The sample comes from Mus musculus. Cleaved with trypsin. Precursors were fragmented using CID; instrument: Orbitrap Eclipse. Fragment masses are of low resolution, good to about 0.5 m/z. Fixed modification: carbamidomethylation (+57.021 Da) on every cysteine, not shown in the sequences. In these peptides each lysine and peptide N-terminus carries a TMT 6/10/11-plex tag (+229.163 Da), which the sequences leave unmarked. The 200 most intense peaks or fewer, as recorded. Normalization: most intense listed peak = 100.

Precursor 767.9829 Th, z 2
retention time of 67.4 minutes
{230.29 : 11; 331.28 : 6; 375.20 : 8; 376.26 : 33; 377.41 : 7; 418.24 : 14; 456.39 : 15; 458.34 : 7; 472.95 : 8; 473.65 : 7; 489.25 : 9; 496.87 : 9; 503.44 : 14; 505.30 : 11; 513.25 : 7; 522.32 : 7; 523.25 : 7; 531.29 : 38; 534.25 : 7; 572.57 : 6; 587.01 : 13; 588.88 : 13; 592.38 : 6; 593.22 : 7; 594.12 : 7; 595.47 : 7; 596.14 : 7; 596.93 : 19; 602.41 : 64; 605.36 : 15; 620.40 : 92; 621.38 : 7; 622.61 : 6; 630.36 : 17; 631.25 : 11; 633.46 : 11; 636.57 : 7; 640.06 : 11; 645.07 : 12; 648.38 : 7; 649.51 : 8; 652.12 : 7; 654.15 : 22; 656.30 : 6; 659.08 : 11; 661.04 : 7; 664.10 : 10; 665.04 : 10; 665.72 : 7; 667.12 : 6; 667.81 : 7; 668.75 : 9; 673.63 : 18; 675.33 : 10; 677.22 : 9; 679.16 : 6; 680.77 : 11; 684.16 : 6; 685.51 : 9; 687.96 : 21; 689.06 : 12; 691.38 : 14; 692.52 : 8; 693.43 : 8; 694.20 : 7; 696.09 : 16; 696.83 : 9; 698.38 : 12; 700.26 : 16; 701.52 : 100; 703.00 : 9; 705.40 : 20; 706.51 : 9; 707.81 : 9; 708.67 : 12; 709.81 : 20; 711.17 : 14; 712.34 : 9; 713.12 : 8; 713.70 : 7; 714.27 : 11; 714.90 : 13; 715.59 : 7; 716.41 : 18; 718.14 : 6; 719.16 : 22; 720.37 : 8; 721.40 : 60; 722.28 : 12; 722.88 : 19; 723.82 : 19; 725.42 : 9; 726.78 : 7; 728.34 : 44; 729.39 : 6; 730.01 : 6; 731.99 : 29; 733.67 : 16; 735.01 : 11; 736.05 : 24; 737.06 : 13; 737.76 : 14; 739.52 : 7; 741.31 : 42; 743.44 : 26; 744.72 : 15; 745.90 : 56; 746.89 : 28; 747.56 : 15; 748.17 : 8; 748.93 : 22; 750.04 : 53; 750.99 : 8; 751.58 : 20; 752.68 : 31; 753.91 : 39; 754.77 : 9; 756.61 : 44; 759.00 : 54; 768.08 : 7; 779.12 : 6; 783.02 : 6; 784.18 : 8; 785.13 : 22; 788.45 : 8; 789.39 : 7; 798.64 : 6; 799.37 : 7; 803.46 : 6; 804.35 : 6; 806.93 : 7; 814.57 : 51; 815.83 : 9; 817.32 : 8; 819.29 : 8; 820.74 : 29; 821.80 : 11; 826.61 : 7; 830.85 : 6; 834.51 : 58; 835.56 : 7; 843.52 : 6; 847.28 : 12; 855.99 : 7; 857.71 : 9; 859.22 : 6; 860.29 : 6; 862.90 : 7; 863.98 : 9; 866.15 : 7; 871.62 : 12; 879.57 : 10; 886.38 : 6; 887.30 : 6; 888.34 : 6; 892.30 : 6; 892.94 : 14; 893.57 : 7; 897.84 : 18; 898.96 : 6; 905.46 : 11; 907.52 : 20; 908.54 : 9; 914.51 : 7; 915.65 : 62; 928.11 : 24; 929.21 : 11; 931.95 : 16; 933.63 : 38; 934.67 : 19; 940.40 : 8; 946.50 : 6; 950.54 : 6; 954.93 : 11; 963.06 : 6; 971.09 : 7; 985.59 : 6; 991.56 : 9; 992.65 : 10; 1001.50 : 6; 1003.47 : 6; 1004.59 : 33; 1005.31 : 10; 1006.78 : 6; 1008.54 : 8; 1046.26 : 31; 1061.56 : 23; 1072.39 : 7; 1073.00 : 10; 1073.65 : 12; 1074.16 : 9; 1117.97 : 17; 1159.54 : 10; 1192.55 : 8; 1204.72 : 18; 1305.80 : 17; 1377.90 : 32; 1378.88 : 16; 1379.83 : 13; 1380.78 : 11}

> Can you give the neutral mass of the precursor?
1533.951 Da = 2 × (m/z − 1.00728).

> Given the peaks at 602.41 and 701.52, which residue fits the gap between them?
Delta = 99.11; match: valine (V) (residue mass 99.07).

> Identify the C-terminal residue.
K, that is, lysine.

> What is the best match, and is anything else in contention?
TSIAVITPFK, near certain

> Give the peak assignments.
331.28 b1, 376.26 y1, 377.41 y1 13C, 418.24 b2, 503.44 a3, 505.30 y2-H2O, 513.25 b3-H2O, 523.25 y2, 531.29 b3, 602.41 b4, 620.40 y3, 621.38 y3 13C, 701.52 b5, 721.40 y4, 722.28 y4 13C, 759.00 precursor-H2O^2+, 814.57 b6, 834.51 y5, 835.56 y5 13C, 915.65 b7, 933.63 y6, 934.67 y6 13C, 1004.59 y7, 1204.72 y9